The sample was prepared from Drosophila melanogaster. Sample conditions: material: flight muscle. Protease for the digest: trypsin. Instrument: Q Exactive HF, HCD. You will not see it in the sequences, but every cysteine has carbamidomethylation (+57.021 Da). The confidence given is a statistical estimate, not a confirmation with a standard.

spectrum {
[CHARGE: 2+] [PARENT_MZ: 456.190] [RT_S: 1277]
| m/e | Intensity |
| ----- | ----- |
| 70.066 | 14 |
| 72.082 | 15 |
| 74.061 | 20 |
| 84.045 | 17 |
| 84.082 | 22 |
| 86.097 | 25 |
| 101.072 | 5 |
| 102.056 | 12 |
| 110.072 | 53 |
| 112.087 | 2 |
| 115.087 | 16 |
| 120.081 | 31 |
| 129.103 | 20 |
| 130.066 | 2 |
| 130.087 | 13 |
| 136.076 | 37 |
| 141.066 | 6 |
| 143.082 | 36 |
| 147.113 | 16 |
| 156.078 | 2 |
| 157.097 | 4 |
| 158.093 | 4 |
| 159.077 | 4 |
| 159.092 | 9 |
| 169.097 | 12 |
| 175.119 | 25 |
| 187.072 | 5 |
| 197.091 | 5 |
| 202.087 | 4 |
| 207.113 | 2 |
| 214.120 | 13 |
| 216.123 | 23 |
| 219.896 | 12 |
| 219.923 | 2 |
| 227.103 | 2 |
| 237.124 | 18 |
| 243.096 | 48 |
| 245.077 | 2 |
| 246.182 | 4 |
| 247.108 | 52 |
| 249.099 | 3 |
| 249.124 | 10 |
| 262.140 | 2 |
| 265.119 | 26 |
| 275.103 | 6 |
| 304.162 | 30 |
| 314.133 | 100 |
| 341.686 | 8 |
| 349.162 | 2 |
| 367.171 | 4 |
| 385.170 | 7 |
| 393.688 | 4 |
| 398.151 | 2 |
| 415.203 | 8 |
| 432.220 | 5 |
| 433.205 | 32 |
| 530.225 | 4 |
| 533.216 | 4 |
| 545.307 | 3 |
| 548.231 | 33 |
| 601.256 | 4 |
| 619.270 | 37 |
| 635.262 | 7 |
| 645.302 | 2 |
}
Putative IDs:
  EYADEER (90%)
Intensity explained: 28%
Bonds covered: 5 of 6
Observed mass: 910.365 Da
Labelled peaks: [(175.119, "y1"), (304.162, "y2"), (433.205, "y3"), (548.231, "y4"), (619.270, "y5"), (158.093, "y1-NH3"), (530.225, "y4-H2O"), (601.256, "y5-H2O"), (275.103, "b2-H2O"), (102.056, "a1"), (265.119, "a2"), (84.045, "immonium E-H2O"), (112.087, "immonium R-NH3"), (136.076, "immonium Y")]